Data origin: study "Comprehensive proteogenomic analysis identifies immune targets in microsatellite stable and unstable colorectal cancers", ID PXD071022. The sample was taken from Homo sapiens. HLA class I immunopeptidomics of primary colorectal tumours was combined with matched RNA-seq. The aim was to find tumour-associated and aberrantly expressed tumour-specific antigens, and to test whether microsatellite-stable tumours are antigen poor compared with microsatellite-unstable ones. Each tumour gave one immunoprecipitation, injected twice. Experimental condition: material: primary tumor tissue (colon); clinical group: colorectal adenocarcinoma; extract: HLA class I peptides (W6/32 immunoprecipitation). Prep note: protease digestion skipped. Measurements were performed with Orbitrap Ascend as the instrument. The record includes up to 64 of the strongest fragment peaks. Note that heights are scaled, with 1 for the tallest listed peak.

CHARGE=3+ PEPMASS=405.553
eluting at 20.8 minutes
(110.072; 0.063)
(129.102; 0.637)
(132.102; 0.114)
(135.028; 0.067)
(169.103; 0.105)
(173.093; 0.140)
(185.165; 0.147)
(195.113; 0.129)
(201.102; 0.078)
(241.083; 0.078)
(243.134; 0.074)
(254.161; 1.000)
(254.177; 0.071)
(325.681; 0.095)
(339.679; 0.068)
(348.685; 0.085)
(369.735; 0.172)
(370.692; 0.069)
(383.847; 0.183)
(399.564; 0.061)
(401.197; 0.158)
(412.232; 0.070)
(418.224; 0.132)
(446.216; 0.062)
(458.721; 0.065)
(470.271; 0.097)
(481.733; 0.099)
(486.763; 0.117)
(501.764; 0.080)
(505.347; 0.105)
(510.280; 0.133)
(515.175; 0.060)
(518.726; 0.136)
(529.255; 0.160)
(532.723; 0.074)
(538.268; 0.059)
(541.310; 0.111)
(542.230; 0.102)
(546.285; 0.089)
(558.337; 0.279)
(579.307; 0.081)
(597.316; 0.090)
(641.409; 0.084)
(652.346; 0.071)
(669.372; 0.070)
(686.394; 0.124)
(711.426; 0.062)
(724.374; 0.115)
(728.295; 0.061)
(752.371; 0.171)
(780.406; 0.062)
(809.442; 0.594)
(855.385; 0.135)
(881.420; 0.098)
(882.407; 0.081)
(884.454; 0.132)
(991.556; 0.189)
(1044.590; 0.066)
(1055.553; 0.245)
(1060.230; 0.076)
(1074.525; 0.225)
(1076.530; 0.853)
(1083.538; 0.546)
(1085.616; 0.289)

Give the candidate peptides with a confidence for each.
RPM[Oxidation]QQARAQL (99%)

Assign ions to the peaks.
132.102,y1
201.102,b3(2+)
243.134,y2-NH3
254.161,b2
401.197,b3
470.271,y4-NH3
529.255,b4
541.310,y5-NH3
558.337,y5
669.372,y6-NH3
686.394,y6
884.454,b7
1055.553,a9
1083.538,b9

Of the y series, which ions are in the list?
y1, y5 and y6.

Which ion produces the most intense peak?
The peak at m/z 254.161 is b2: the first 2 residues (RP), charge 1+.

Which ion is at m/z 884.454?
The peak at m/z 884.454 comes from b7, that is, the first 7 residues (RPMQQAR), charge 1+.